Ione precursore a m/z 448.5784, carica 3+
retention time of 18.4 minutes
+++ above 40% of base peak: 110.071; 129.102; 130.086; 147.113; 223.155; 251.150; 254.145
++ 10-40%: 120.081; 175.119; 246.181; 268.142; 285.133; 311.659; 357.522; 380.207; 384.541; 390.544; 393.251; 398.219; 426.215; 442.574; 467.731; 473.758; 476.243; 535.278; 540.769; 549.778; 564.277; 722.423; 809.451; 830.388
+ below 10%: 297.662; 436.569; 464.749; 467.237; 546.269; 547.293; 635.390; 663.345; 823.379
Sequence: HLFHSSNKFVK
Confidence in the match: 0.99
Modified residues: none; Molecular formula: C63H94N18O15; Monoisotopic mass: 1342.7146 Da; Precursor mass error: -0.9 ppm; Cleavages seen: 9 of 10; Precursor neutral mass: 1342.713 Da; Residues the ladder does not order: H1-L2
Peak identities:
110.071 imm. H
120.081 imm. F
129.102 y1-H2O
130.086 y1-NH3
147.113 y1
223.155 a2
246.181 y2
251.150 b2
268.142 b4(2+)
285.133 FH internal
311.659 b5(2+)
380.207 b3-H2O
393.251 y3
398.219 b3
442.574 p-H2O(3+)
464.749 y8-H2O(2+)
467.237 b8-H2O(2+)
467.731 b8-NH3(2+)
473.758 y8(2+)
476.243 b8(2+)
535.278 b4
540.769 b9-H2O(2+)
547.293 y9(2+)
549.778 b9(2+)
635.390 y5
722.423 y6
809.451 y7
823.379 b7

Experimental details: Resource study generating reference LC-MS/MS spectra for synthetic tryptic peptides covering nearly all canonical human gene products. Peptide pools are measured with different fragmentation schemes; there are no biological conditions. Conditions of this sample: run type: standard. Fragmented using HCD. These are synthetic peptides, not a digest.